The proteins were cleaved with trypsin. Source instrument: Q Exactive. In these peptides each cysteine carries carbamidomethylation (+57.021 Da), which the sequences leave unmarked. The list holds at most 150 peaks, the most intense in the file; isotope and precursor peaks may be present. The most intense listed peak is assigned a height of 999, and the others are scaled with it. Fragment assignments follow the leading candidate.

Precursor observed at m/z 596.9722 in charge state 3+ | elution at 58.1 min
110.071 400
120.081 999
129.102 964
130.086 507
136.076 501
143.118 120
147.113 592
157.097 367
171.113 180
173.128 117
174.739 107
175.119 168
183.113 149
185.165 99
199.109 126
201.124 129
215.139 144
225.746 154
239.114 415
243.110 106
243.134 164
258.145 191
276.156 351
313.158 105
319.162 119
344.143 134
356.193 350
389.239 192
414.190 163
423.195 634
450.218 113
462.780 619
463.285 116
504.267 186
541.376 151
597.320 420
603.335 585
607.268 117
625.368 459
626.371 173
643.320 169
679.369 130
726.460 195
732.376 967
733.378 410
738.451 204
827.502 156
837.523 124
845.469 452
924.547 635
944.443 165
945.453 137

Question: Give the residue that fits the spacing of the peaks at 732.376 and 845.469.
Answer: It works out to 113.093, which fits leucine or isoleucine (L/I) (residue mass 113.084).

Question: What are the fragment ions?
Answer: y1 147.113, y2 276.156, y3 389.239, y4 504.267, y5 603.335, y6 732.376, y7 845.469, b2 239.114, b5 643.320, b7(2+) 423.195, b8 944.443, y1-H2O 129.102, y1-NH3 130.086, y2-H2O 258.145, b5-H2O(2+) 313.158, b7-H2O(2+) 414.190, int. IE-CO 215.139, int. IE 243.134, int. EVD 344.143, H immonium 110.071, F immonium 120.081, y6 iso1 733.378, b8 iso1 945.453

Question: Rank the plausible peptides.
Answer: THKFESDVIEVDLEK (very high, 99%)

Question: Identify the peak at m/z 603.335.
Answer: You are looking at y5 at m/z 603.335, which corresponds to the last 5 residues (VDLEK), charge 1+.

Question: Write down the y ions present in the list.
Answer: y1, y2, y3, y4, y5, y6 and y7.

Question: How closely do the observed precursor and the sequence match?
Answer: The deviation from the calculated m/z of 596.9720 is +0.3 ppm.

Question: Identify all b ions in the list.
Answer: b2, b5, b7 and b8.